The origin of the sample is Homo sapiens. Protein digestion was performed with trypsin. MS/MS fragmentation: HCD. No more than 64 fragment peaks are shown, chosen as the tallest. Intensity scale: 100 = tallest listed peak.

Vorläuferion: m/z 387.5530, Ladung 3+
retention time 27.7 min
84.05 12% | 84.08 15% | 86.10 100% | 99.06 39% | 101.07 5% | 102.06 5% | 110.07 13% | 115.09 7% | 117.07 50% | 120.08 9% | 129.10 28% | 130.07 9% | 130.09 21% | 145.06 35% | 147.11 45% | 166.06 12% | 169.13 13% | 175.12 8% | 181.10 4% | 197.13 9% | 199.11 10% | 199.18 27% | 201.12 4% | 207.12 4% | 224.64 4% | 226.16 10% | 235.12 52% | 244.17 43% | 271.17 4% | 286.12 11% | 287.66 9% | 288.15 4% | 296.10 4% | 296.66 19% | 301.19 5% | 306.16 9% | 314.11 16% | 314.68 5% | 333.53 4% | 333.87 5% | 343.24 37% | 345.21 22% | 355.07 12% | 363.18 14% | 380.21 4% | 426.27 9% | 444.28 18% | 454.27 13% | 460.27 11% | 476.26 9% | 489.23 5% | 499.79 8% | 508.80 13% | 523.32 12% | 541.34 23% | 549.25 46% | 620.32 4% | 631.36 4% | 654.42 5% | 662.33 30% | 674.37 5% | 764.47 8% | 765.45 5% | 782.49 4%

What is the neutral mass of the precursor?
It is 1159.637 Da, since (m/z − 1.00728) × 3 gives that value.

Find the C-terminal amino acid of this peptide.
K, lysine.

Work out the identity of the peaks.
147.11: y1
343.24: y3
444.28: y4
541.34: y5
271.17: y5++
654.42: y6
782.49: y7
460.27: y8++
508.80: y9++
145.06: b2
620.32: b6
129.10: y1-H2O
130.09: y1-NH3
426.27: y4-H2O
523.32: y5-H2O
764.47: y7-H2O
765.45: y7-NH3
499.79: y9-H2O++
489.23: b5-H2O
117.07: a2
169.13: internal PV-CO
181.10: internal PT-H2O
197.13: internal PV
199.11: internal PT
207.12: internal PH-CO
235.12: internal PH
363.18: internal PHQ
476.26: internal PHQL
674.37: internal PHQLPT
84.05: Imm-Q-NH3
84.08: Imm-K-NH3
86.10: Imm-L/I
101.07: Imm-Q
110.07: Imm-H

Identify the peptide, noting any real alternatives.
GSPHQLPTPVK
Conf.: 0.98

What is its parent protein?
Ataxin-7-like protein 2 (ATXN7L2, Q5T6C5), residues 631 to 641.

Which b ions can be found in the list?
b2 and b6.

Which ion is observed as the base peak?
Peak at m/z 86.10, assigned Imm-L/I: the immonium ion of leucine or isoleucine.